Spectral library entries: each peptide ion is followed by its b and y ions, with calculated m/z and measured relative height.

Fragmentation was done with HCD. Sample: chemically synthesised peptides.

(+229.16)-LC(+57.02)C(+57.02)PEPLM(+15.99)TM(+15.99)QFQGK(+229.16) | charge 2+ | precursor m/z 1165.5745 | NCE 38
343.254 94 b1
376.276 46 y1
433.297 100 y2
503.285 88 b2
561.356 51 y3
663.316 88 b3
708.424 43 y4
760.368 6 b4
836.483 20 y5
889.411 94 b5
983.518 6 y6
986.464 10 b6
1084.566 4 y7
1099.548 23 b7

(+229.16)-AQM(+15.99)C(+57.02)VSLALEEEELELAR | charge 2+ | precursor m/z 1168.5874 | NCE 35
175.119 69 y1
246.156 11 y2
301.207 89 b1
359.240 51 y3
429.266 97 b2
488.283 15 y4
576.301 10 b3
601.367 55 y5
730.409 40 y6
736.332 16 b4
835.400 17 b5
859.452 49 y7
922.432 19 b6
988.495 53 y8
1035.516 19 b7
1106.554 26 b8
1117.537 36 y9
1219.638 11 b9
1230.621 53 y10
1301.658 83 y11
1348.680 13 b10
1414.742 49 y12
1477.723 6 b11
1501.774 100 y13
1600.843 55 y14
1760.874 47 y15

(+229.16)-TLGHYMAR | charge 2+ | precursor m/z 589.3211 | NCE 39
175.119 88 y1
246.156 11 y2
319.695 100 b4++
331.218 37 b1
367.674 3 y6++
377.197 10 y3
401.226 66 b5++
444.302 17 b2
466.747 18 b6++
501.323 67 b3
540.260 14 y4
638.382 83 b4
677.319 11 y5
734.340 25 y6
801.446 24 b5
847.424 36 y7
932.486 17 b6
1003.523 19 b7

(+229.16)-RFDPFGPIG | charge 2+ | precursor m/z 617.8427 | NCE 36
189.123 5 y2
286.176 25 y3
343.198 14 y4
373.213 8 b4++
386.271 9 b1
446.748 10 b5++
475.258 44 b6++
490.266 3 y5
523.785 77 b7++
533.340 3 b2
580.327 16 b8++
587.319 25 y6
648.367 100 b3
745.419 3 b4
892.488 10 b5
949.509 36 b6

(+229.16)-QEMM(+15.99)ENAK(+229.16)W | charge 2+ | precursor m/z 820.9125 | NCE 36
358.229 68 b1
487.271 100 b2
562.355 47 y2
618.312 60 b3
633.392 33 y3
718.868 15 b8++
747.435 44 y4
765.347 6 b4
876.478 32 y5
894.390 6 b5
1008.433 8 b6
1023.513 6 y6
1079.470 10 b7
1283.596 9 y8

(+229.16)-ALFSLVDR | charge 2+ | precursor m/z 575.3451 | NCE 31
175.119 100 y1
290.146 3 y2
301.207 21 b1
389.214 2 y3
414.291 16 b2
502.298 2 y4
561.360 13 b3
589.330 7 y5
648.392 22 b4
736.399 13 y6
761.476 31 b5
849.483 17 y7
860.544 17 b6
975.571 54 b7

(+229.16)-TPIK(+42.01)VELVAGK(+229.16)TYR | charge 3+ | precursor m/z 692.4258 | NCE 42
175.119 47 y1
331.218 100 b1
338.182 11 y2
356.234 35 b4++
405.768 7 b5++
427.258 5 y5++
428.271 4 b2
439.230 6 y3
462.777 8 y6++
512.311 14 y7++
541.355 39 b3
568.853 16 y8++
633.374 11 y9++
682.909 13 y10++
711.460 62 b4
767.961 20 y11++
810.529 16 b5
824.503 10 y12++
853.509 22 y5
873.030 33 y13++
924.546 43 y6
939.571 34 b6
1023.615 33 y7
1052.655 7 b7
1136.699 23 y8
1265.741 30 y9
1364.810 23 y10
1534.915 9 y11

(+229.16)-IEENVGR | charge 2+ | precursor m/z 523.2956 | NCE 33
175.119 100 y1
232.140 7 y2
331.209 12 y3
343.254 30 b1
445.252 53 y4
472.297 44 b2
574.294 41 y5
601.339 53 b3
703.337 52 y6
715.382 87 b4
814.451 49 b5
871.472 60 b6

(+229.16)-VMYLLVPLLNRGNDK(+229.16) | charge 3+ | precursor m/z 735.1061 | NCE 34
329.239 47 b1
376.276 61 y1
409.738 3 y5++
460.279 20 b2
491.303 3 y2
605.346 3 y3
623.342 15 b3
628.370 34 y9++
662.367 14 y4
677.904 15 y10++
734.446 100 y11++
736.427 24 b4
790.988 18 y12++
849.511 23 b5
872.520 16 y13++
914.521 36 b14++
938.040 33 y14++
948.579 19 b6
1255.732 9 y9